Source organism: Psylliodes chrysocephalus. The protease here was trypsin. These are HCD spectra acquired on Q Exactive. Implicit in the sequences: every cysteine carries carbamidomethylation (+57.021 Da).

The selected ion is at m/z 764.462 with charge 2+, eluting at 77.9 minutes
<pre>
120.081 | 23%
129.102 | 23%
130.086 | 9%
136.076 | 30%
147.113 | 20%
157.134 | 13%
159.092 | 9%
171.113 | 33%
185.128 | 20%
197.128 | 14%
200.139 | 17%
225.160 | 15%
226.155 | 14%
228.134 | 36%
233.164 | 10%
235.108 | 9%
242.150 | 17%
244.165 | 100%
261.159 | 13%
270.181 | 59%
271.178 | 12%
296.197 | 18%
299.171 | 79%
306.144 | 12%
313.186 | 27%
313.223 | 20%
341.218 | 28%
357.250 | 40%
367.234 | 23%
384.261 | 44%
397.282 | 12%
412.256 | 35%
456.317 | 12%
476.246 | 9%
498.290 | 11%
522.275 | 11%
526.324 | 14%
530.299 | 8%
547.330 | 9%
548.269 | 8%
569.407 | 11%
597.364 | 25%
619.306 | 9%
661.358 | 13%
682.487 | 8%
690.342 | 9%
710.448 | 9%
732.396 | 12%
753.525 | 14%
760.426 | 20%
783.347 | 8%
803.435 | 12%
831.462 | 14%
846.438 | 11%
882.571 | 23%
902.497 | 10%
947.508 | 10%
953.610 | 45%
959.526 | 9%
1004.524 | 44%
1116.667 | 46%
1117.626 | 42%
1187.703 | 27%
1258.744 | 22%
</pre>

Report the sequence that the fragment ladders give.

The precursor appears at m/z 764.462 with charge 2+; its neutral mass is 1526.909 Da.

y series read C-terminus first; origin at water plus a proton (19.018):
y1 147.113: +128.095 = K
y2 244.165: +97.052 = P
y3 357.250: +113.085 = L/I
y4 456.317: +99.067 = V
y5 569.407: +113.090 = L/I
y6 682.487: +113.080 = L/I
y7 753.525: +71.038 = A
y8 882.571: +129.046 = E
y9 953.610: +71.039 = A
y10 1116.667: +163.057 = Y
y11 1187.703: +71.036 = A
y12 1258.744: +71.041 = A
Spacing between the final y ion and MH+: 269.17 = possibly L/I + R (order not shown)

b ladder, read from the N-terminal end, beginning with a proton (1.007):
b2 171.113: +170.106 = possibly A + V, or G + L/I (order not shown)
b3 270.181: +99.068 = V
b4 341.218: +71.037 = A
b5 412.256: +71.038 = A
b ion 846.438: +434.182 = a gap (residues unknown)
b ion 959.526: +113.088 = L/I

Putting the steps together: [170.106]VAAYAEALLVLPK. This is not a full sequence. L = Leu or Ile.

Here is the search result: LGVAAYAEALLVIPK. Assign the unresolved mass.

170.106 Da is LG, whose residues add up to 170.106.
Peptide mass: 1526.907 Da (calculated).

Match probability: 99%
Peak identities: 147.113 is y1, 244.165 is y2, 357.250 is y3, 456.317 is y4, 569.407 is y5, 682.487 is y6, 753.525 is y7, 882.571 is y8, 953.610 is y9, 1116.667 is y10, 1187.703 is y11, 1258.744 is y12, 171.113 is b2, 270.181 is b3, 341.218 is b4, 412.256 is b5, 846.438 is b9, 959.526 is b10, 129.102 is y1-H2O, 130.086 is y1-NH3, 226.155 is y2-H2O, 313.223 is a4, 384.261 is a5, 157.134 is internal AL-CO, 185.128 is internal AL, 228.134 is internal GVA, 235.108 is internal AY, 242.150 is internal VAA, 299.171 is internal GVAA, 306.144 is internal AAY, 397.282 is internal ALLV, 136.076 is Imm-Y